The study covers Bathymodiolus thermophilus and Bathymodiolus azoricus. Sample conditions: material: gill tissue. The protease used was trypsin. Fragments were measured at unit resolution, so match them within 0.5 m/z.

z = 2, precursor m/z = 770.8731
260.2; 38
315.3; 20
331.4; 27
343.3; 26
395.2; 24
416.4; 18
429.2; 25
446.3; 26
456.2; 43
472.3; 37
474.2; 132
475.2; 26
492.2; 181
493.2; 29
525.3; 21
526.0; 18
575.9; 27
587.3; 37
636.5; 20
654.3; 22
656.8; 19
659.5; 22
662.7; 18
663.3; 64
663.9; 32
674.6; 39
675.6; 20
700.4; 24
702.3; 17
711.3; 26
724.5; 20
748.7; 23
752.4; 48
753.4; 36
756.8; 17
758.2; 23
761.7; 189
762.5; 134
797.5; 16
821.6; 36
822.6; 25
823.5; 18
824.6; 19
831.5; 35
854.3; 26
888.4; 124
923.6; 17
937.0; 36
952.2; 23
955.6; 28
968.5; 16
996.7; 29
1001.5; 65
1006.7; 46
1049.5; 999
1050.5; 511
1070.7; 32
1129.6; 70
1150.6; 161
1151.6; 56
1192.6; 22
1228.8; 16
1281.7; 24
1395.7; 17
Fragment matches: 331.4 y3, 674.6 y6, 821.6 y7, 1049.5 y9, 1150.6 y10, 575.9 y10++, 1281.7 y11, 260.2 b3, 492.2 b5, 474.2 b5-H2O, 702.3 b7-H2O, 1192.6 b11-H2O, 761.7 precursor-H2O++, 475.2 b5-H2O M+1, 493.2 b5 M+1, 675.6 y6 M+1, 1050.5 y9 M+1, 1151.6 y10 M+1
Peptide call: SGDMTPMFETIIAK - 99%
Modified residues: none | Elemental formula: C67H109N15O22S2 | Monoisotopic mass: 1539.7313 Da | Precursor error: +0.2 ppm | Neutral mass: 1539.732 Da | Residues whose order the peaks leave open: S1-D3, P6-M7, E9-I11, I12-K14